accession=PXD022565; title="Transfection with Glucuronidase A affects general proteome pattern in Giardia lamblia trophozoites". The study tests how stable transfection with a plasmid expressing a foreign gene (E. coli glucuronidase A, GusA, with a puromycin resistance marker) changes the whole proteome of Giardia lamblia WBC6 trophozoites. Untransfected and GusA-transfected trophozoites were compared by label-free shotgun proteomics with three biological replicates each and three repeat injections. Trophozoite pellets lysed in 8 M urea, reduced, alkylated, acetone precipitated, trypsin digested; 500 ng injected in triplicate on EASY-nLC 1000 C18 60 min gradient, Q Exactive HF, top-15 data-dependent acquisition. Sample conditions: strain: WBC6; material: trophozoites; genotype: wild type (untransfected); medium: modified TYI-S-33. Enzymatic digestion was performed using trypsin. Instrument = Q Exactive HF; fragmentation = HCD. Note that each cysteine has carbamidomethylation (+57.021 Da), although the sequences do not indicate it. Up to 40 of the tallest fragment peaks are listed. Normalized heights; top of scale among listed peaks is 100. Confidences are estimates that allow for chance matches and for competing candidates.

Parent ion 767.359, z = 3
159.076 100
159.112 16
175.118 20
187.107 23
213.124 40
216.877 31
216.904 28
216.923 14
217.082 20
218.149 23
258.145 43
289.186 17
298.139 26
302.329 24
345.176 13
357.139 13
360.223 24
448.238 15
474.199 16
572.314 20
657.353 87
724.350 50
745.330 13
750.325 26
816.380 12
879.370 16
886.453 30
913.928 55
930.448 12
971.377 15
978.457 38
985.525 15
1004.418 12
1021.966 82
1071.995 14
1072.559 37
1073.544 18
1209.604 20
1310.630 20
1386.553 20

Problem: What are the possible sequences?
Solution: SAVSEGNDTETHSVTQPAEAAAK
How sure: 0.99

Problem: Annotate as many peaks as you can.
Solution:
218.149: y2
289.186: y3
360.223: y4
657.353: y7
886.453: y9
985.525: y10
1072.559: y11
1209.604: y12
913.928: y18^2
978.457: y19^2
1021.966: y20^2
159.076: b2
258.145: b3
345.176: b4
159.112: VS-CO internal
187.107: VS internal
217.082: SE internal
298.139: PAE internal